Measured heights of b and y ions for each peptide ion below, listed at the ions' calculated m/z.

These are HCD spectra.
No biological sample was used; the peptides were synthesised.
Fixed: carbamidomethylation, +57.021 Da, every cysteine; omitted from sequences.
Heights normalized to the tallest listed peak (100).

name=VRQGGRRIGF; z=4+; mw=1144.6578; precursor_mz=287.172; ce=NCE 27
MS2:
128.592, 1 b2^2
166.086, 9 y1
223.108, 6 y2
256.177, 5 b2
270.832, 1 b7^3
308.526, 1 b8^3
327.534, 1 b9^3
327.693, 1 b6^2
336.192, 1 y3
349.537, 100 y9^3
353.211, 4 y6^2
381.722, 22 y7^2
445.751, 14 y8^2
492.293, 3 y4
498.278, 1 b5
//

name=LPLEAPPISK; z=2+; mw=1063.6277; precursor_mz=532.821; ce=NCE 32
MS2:
147.113, 25 y1
211.144, 98 b2
234.145, 10 y2
324.228, 18 b3
453.271, 15 b4
476.279, 10 y9^2
524.308, 21 b5
541.334, 40 y5
612.372, 33 y6
621.361, 10 b6
741.414, 48 y7
854.498, 100 y8
//

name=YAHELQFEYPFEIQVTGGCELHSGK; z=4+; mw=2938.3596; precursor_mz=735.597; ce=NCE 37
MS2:
147.113, 16 y1
204.134, 14 y2
291.166, 51 y3
372.167, 39 b3
428.225, 65 y4
445.214, 7 b7^2
472.716, 9 y9^2
501.209, 64 b4
523.240, 17 y10^2
541.309, 26 y5
572.774, 9 y11^2
586.954, 11 y16^3
614.293, 44 b5
670.352, 10 y6
742.352, 73 b6
830.383, 10 y7
831.401, 9 y15^2
879.928, 11 y16^2
887.404, 24 y8
889.420, 47 b7
944.425, 82 y9
1018.463, 84 b8
1045.473, 100 y10
1144.542, 52 y11
1181.526, 15 b9
1256.578, 15 b21^2
1272.600, 23 y12
1385.684, 18 y13
1514.727, 10 y14
//

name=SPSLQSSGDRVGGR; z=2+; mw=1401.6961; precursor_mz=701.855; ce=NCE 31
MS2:
175.119, 100 y1
185.092, 11 b2
272.124, 14 b3
289.162, 7 y3
385.208, 10 b4
388.230, 27 y4
508.244, 13 b10^2
509.755, 10 y10^2
513.267, 16 b5
544.331, 46 y5
566.297, 6 y11^2
600.299, 7 b6
609.813, 24 y12^2
658.339, 13 y13^2
859.379, 23 b9
1015.480, 50 b10
1114.549, 6 b11
1228.592, 65 b13
//

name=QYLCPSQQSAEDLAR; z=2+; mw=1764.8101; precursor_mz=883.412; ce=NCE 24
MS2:
175.119, 4 y1
246.156, 5 y2
292.129, 18 b2
359.240, 3 y3
405.213, 29 b3
474.267, 2 y4
565.244, 14 b4
601.294, 36 y11^2
603.310, 3 y5
674.347, 4 y6
681.309, 34 y12^2
737.851, 12 y13^2
761.379, 13 y7
819.383, 4 y14^2
877.387, 2 b7
889.437, 10 y8
1017.496, 4 y9
1104.528, 4 y10
1201.581, 100 y11
1361.611, 32 y12
1474.695, 15 y13
//

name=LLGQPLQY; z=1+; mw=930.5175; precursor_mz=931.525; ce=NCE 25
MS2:
227.175, 4 b2
284.197, 1 b3
310.140, 13 y2
412.255, 10 b4
423.224, 2 y3
509.308, 6 b5
520.277, 100 y4
622.392, 15 b6
648.335, 3 y5
705.357, 5 y6
750.451, 18 b7
818.441, 1 y7
//

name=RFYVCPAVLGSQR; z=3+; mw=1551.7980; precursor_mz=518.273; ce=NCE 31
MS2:
175.119, 7 y1
280.661, 5 y5^2
283.658, 4 b4^2
303.178, 2 y2
304.177, 2 b2
363.673, 35 b5^2
390.210, 8 y3
412.200, 17 b6^2
414.240, 9 y8^2
447.231, 96 y4
447.718, 11 b7^2
467.240, 11 b3
494.256, 2 y9^2
497.252, 2 b8^2
560.315, 100 y5
566.309, 46 b4
625.322, 1 y11^2
659.383, 57 y6
689.850, 1 b12^2
726.339, 66 b5
730.421, 11 y7
823.392, 1 b6
827.473, 27 y8
894.429, 43 b7
987.504, 1 y9
993.497, 19 b8
//

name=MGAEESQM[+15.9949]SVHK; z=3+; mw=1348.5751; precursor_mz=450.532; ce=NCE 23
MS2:
147.113, 3 y1
189.069, 6 b2
260.106, 2 b3
284.172, 3 y2
416.703, 3 y7^2
470.272, 3 y4
481.224, 5 y8^2
545.745, 8 y9^2
581.264, 18 y10^2
609.775, 100 y11^2
617.308, 3 y5
745.366, 2 y6
832.398, 3 y7
961.441, 1 y8
//

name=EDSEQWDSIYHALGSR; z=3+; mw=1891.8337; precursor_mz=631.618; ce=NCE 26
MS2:
245.077, 11 b2
319.172, 7 y3
320.680, 8 y6^2
332.109, 4 b3
402.212, 14 y7^2
432.257, 7 y4
458.754, 6 y8^2
461.151, 2 b4
502.270, 25 y9^2
503.294, 13 y5
559.783, 69 y10^2
640.353, 15 y6
652.823, 100 y11^2
716.852, 28 y12^2
781.373, 11 y13^2
803.416, 17 y7
824.889, 31 y14^2
882.403, 7 y15^2
916.500, 1 y8
1003.532, 6 y9
1118.559, 5 y10
1304.638, 2 y11
//

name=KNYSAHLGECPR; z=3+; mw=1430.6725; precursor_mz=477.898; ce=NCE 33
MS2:
136.074, 10 imm(Y)
175.119, 6 y1
243.145, 3 b2
272.172, 11 y2
281.126, 1 y4^2
351.172, 30 b6^2
366.179, 4 y6^2
407.714, 2 b7^2
432.202, 12 y3
434.708, 23 y7^2
436.225, 1 b8^2
470.227, 9 y8^2
500.746, 1 b9^2
513.743, 14 y9^2
561.245, 10 y4
564.278, 21 b5
595.275, 25 y10^2
618.266, 100 y5
652.296, 44 y11^2
701.337, 16 b6
731.350, 51 y6
868.409, 10 y7
939.447, 4 y8
1026.479, 6 y9
//

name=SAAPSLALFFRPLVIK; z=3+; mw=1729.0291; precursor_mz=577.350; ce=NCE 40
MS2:
147.113, 50 y1
159.076, 100 b2
230.114, 13 b3
260.197, 25 y2
566.866, 5 y9^2
602.384, 13 y10^2
658.926, 11 y11^2
702.442, 14 y12^2
750.969, 9 y13^2
872.572, 12 y7
1019.640, 28 y8
1132.724, 19 y9
1203.761, 16 y10
//

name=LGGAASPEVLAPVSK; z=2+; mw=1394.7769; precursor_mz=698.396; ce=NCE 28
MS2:
147.113, 15 y1
171.113, 8 b2
228.134, 24 b3
234.145, 8 y2
299.171, 18 b4
370.208, 14 b5
430.266, 51 y4
457.241, 13 b6
470.279, 13 y9^2
501.303, 21 y5
513.795, 4 y10^2
614.387, 9 y6
641.854, 5 y14^2
713.456, 6 y7
782.404, 6 b9
939.551, 100 y9
966.525, 8 b11
1026.583, 46 y10
1097.620, 27 y11
1282.700, 4 y14
//

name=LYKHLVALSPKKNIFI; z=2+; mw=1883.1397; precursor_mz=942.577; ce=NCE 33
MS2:
279.170, 26 y2
542.309, 30 b4
634.392, 35 y5
655.393, 100 b5
746.954, 51 b13^2
754.461, 67 b6
803.496, 74 b14^2
825.498, 41 b7
859.540, 64 y7
877.030, 43 b15^2
938.582, 50 b8
946.572, 42 y8
1025.614, 41 b9
1059.656, 23 y9
1130.693, 42 y10
1229.762, 65 y11
1342.846, 33 y12
//